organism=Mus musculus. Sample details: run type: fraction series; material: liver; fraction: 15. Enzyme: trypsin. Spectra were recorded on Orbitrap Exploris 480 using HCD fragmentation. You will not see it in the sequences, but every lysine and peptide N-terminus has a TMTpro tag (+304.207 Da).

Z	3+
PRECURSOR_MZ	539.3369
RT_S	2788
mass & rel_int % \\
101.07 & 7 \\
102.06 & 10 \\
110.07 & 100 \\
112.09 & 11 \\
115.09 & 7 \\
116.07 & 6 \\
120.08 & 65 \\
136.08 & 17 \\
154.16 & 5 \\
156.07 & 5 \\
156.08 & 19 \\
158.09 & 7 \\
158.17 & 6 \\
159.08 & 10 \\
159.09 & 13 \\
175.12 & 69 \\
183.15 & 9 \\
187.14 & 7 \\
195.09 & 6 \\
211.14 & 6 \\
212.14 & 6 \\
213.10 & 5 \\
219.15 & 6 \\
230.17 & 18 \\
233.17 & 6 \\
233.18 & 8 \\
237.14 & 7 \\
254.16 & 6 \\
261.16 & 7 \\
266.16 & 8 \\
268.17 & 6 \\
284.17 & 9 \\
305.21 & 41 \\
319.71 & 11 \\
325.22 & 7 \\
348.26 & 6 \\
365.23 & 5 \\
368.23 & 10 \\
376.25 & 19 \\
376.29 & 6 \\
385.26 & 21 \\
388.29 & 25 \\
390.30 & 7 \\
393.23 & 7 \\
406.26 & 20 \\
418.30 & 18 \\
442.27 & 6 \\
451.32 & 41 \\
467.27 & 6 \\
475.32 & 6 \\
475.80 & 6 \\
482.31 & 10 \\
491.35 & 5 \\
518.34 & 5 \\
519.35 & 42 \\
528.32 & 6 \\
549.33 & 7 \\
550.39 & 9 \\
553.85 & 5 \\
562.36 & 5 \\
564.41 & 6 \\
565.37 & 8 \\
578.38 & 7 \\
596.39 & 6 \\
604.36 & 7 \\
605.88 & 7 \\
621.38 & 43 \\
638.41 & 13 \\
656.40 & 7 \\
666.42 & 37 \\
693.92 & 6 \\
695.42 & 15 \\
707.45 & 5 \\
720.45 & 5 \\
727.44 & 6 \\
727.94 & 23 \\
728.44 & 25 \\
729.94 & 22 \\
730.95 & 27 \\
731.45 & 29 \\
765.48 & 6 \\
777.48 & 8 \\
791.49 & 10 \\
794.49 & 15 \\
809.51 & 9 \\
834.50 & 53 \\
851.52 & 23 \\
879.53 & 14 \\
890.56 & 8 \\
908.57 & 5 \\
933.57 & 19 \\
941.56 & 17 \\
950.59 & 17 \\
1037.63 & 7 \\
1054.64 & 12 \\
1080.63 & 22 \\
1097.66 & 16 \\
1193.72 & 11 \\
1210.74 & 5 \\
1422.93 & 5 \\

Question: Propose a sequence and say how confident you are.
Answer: TIFVGGVPRPLR
Probability correct: 99%
Other candidates: nothing close

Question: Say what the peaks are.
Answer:
  175.12 y1
  385.26 y3
  638.41 y5
  319.71 y5 2+
  851.52 y8
  950.59 y9
  475.80 y9 2+
  1097.66 y10
  549.33 y10 2+
  1210.74 y11
  605.88 y11 2+
  406.26 b1
  519.35 b2
  666.42 b3
  765.48 b4
  879.53 b6
  158.09 y1-NH3
  368.23 y3-NH3
  621.38 y5-NH3
  720.45 y6-NH3
  777.48 y7-NH3
  834.50 y8-NH3
  933.57 y9-NH3
  1080.63 y10-NH3
  1193.72 y11-NH3
  491.35 a2
  183.15 internal PL-CO
  211.14 internal PL
  233.17 internal IF-CO
  254.16 internal PR
  261.16 internal IF
  112.09 imm. R-NH3
  120.08 imm. F
  305.21 whole tag

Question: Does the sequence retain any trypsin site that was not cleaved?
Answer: No missed cleavages.

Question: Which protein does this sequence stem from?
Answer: Cytoplasmic polyadenylation element-binding protein 2 (Cpeb2, Q812E0), residues 373 to 384 (other genes whose proteins hold it: 2).

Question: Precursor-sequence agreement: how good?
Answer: The computed m/z is 539.3371; the error is therefore -0.3 ppm.